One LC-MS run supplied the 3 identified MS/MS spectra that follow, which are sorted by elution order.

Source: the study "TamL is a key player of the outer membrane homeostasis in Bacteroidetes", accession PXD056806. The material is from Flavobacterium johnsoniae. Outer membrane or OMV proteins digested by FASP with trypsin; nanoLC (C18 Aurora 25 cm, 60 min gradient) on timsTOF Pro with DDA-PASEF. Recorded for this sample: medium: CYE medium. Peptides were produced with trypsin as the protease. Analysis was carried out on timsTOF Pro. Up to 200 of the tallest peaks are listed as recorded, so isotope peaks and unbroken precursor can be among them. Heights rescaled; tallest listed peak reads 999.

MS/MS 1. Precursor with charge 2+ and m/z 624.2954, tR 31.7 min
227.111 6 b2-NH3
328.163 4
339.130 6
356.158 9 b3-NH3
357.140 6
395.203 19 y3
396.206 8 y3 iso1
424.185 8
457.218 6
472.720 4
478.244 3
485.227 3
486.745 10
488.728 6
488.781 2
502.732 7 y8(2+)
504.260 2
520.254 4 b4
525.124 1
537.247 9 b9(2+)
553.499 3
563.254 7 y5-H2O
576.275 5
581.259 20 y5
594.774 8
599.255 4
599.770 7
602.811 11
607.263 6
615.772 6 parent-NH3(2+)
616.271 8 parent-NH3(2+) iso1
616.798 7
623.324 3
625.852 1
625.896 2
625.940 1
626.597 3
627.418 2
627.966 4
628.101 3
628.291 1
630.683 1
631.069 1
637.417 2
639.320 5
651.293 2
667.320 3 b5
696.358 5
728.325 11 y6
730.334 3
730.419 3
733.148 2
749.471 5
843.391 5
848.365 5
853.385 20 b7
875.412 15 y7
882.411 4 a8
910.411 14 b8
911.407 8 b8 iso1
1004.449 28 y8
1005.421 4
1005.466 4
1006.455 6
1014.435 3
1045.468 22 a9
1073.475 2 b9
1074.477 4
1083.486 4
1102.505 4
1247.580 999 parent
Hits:
1. SREFFGEGYR | 90%
Calculated monoisotopic mass: 1246.5731 Da | Precursor mass error: +2.5 ppm | Share of listed intensity explained: 86% | Bonds covered: 7 of 9

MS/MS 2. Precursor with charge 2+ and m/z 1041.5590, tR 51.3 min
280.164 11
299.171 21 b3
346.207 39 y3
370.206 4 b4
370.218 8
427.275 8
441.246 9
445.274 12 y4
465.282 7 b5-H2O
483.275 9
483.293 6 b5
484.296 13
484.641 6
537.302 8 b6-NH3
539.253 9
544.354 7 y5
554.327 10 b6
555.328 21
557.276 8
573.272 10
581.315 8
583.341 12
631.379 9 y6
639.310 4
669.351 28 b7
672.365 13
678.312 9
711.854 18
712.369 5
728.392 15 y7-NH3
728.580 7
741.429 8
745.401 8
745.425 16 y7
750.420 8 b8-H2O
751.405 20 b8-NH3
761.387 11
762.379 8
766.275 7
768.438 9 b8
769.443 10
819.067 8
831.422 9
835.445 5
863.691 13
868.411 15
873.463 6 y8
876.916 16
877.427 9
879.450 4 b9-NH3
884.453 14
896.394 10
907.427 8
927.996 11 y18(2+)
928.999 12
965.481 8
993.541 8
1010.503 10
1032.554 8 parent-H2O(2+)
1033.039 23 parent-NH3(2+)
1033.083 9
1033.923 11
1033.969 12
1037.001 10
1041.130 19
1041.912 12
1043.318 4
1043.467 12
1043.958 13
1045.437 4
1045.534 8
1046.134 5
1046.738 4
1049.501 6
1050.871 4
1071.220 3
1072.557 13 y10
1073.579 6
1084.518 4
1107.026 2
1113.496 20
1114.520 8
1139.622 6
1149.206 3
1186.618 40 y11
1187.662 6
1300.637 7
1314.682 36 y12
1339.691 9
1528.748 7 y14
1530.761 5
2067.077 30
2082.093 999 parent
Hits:
1. LNAALADVQNAQQNSVVAQK | 90%
Calculated monoisotopic mass: 2081.0865 Da | Precursor mass error: +8.1 ppm | Share of listed intensity explained: 69% | Bonds covered: 15 of 19

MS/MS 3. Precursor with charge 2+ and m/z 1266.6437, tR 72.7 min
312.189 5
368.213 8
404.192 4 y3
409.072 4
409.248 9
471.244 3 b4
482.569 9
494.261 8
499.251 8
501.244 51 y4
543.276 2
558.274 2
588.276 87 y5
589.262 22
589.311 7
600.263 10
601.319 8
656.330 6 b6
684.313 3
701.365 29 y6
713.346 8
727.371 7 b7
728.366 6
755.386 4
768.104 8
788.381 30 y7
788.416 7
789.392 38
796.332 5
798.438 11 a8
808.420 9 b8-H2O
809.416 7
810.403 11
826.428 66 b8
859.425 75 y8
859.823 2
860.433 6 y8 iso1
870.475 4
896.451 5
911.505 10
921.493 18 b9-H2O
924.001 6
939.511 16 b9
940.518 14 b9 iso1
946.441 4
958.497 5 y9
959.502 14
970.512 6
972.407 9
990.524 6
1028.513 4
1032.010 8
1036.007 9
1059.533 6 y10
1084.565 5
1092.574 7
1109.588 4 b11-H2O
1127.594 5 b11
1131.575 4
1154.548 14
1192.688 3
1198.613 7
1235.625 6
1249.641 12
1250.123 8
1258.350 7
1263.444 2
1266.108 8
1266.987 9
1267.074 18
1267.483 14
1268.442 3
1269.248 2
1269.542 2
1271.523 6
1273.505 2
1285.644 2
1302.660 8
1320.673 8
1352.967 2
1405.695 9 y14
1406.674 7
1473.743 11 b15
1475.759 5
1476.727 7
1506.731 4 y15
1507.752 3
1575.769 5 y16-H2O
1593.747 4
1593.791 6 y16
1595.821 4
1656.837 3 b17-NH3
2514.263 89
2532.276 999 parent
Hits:
1. LLDEANAVLSTSSTATVASLSPNDR | 90%
Calculated monoisotopic mass: 2531.2715 Da | Precursor mass error: +0.5 ppm | Share of listed intensity explained: 73% | Bonds covered: 15 of 24